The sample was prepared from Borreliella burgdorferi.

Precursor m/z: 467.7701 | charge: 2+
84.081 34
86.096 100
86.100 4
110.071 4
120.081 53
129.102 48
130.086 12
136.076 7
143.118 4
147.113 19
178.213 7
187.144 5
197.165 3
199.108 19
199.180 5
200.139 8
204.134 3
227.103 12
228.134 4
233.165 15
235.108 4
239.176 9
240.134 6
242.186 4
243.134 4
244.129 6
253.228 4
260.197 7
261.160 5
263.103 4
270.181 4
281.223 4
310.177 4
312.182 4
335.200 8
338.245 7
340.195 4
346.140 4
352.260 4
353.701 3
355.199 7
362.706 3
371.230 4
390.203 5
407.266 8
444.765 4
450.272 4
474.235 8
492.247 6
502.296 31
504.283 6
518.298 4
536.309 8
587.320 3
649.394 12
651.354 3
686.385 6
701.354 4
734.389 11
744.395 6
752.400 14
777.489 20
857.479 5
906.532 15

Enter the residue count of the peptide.
Its length is 7 residues.

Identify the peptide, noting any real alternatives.
#1 [Acetyl]-DKLFELK	0.90

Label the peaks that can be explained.
86.10 is imm L/I, 120.08 is imm F, 129.10 is y1-H2O, 84.08 is imm K-NH3, 777.49 is y6, 147.11 is y1, 130.09 is y1-NH3, 649.39 is y5, 536.31 is y4, 260.20 is y2, 390.20 is LFE internal, 242.19 is y2-H2O, 518.30 is y4-H2O, 371.23 is a3

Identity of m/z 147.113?
Ion: y1. m/z: 147.113. Corresponds to the last residue (K), charge 1+.

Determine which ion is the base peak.
m/z 86.096 is due to imm L/I, that is, the immonium ion of leucine or isoleucine.

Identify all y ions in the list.
y1, y2, y4, y5 and y6.